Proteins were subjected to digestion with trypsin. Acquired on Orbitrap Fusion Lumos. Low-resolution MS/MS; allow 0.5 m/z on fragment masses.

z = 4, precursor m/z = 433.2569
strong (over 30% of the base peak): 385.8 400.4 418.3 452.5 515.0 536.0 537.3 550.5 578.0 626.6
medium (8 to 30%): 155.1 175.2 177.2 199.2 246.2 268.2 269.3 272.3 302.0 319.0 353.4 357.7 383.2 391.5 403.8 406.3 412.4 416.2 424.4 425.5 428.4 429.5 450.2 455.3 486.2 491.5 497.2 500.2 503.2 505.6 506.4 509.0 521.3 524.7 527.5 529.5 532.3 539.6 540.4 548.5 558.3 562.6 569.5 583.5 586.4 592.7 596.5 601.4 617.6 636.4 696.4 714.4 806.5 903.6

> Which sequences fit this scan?
LKTNKELPGLVHQPR (0.99)

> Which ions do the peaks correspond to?
y1 175.2; y2 272.3; y5++ 319.0; y3 400.4; y7++ 403.8; y8++ 452.5; b9++ 491.5; y9++ 509.0; y4 537.3; y5 636.4; b6-H2O 696.4; b6 714.4; y7 806.5; y8 903.6

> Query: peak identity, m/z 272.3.
The signal at m/z 272.3 is annotated y2: the last 2 residues (PR), charge 1+.